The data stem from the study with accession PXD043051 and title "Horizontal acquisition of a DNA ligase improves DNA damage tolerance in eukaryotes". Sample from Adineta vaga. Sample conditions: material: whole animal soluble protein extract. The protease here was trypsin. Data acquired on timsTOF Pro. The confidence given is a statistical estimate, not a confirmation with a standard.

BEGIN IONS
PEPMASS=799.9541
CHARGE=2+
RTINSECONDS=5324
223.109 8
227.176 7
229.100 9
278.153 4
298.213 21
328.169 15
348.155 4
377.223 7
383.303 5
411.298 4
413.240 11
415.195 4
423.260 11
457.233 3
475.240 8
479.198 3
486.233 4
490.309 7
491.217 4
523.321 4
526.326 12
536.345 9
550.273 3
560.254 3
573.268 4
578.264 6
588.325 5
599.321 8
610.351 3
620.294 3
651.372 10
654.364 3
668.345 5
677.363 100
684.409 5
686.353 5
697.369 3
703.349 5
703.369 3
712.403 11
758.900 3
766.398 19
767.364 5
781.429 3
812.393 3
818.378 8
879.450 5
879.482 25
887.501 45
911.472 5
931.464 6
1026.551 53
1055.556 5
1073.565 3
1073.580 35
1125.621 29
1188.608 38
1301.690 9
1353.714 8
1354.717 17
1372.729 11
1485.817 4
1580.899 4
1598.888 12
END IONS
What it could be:
* ILALDWSPNVLVMK (prob. 99%)
Modifications: none; Calculated monoisotopic mass: 1597.8902 Da; Precursor mass error: +2.2 ppm; Observed mass: 1597.894 Da
Labelled peaks: 227.176 = b2, 278.153 = y2, 298.213 = b3, 377.223 = y3, 383.303 = a4, 411.298 = b4, 413.240 = internal LALD, 415.195 = internal LDW, 486.233 = internal ALDW, 490.309 = y4, 523.321 = internal PNVLV, 526.326 = b5, 654.364 = internal PNVLVM, 684.409 = a6, 712.403 = b6, 781.429 = b7-H2O, 887.501 = y8, 1073.580 = y9, 1188.608 = y10, 1301.690 = y11, 1354.717 = y12-H2O, 1372.729 = y12, 1485.817 = y13